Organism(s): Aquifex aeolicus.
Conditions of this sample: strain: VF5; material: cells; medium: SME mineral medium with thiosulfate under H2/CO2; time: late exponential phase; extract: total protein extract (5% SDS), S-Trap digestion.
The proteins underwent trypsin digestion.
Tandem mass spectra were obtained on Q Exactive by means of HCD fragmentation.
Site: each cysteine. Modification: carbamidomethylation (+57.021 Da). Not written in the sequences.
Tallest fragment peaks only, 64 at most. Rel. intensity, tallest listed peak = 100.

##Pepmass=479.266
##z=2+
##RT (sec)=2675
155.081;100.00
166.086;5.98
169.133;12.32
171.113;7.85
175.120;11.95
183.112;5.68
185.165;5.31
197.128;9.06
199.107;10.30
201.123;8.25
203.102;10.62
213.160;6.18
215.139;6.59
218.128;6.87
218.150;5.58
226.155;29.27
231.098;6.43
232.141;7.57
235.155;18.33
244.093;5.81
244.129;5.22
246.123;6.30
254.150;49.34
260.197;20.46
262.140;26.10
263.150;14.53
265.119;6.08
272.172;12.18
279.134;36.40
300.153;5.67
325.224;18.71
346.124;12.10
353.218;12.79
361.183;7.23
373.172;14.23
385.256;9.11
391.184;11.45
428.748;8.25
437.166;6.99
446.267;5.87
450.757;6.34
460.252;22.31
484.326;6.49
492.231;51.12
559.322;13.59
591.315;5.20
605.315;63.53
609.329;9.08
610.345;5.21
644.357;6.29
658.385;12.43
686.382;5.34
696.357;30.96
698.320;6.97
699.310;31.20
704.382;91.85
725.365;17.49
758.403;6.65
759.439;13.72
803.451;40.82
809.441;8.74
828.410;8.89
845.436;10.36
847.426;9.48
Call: GPVVITEDK
Est. probability: 0.99
Alternatives: -
Modifications: none
Formula: C42H72N10O15
Calculated mass: 956.5179 Da
Explained intensity: 56%
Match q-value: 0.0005
Source protein: Uncharacterized protein aq_545 (aq_545, O66822)
Location: 171-179
Termini: one end was not made by the enzyme
Residues whose order the peaks leave open: D8-K9
Annotated peaks: 262.140 = y2; 391.184 = y3; 492.231 = y4; 605.315 = y5; 704.382 = y6; 803.451 = y7; 450.757 = y8^2; 155.081 = b2; 254.150 = b3; 353.218 = b4; 244.129 = y2-18; 373.172 = y3-18; 226.155 = a3; 325.224 = a4; 169.133 = internal PV-28; 185.165 = internal VI-28; 197.128 = internal PV; 203.102 = internal TE-28; 213.160 = internal VI; 215.139 = internal IT; 231.098 = internal TE; 346.124 = internal TED